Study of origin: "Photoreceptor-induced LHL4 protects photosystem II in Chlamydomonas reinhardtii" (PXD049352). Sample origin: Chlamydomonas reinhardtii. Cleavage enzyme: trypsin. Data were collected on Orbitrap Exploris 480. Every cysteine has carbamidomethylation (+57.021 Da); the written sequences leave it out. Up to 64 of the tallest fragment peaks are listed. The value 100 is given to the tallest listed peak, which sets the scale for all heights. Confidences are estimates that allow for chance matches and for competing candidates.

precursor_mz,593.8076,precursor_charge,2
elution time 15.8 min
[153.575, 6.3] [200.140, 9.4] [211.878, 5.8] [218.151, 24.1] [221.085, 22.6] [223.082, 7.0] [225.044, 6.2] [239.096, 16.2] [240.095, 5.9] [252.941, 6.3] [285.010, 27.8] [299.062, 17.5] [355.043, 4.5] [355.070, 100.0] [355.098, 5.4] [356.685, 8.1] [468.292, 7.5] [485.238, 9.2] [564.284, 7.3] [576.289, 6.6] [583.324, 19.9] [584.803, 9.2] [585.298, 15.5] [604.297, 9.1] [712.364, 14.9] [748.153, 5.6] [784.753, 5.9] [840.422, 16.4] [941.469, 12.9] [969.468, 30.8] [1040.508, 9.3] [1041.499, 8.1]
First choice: RPLTDEQEAK
Chance of being right: 99%
Modified residues: none
Formula: C49H83N15O19
Calculated mass: 1185.5990 Da
Mass error: +1.4 ppm
Order not shown by the fragments: R1-T4
Peak labels: y2-H2O at 200.14, y2 at 218.15, b6^2 at 356.69, b4 at 468.29, b8^2 at 485.24, b5 at 583.32, parent-H2O^2 at 584.80, parent-NH3^2 at 585.30, y5 at 604.30, b6 at 712.36, b7 at 840.42, a8 at 941.47, b8 at 969.47, b9 at 1040.51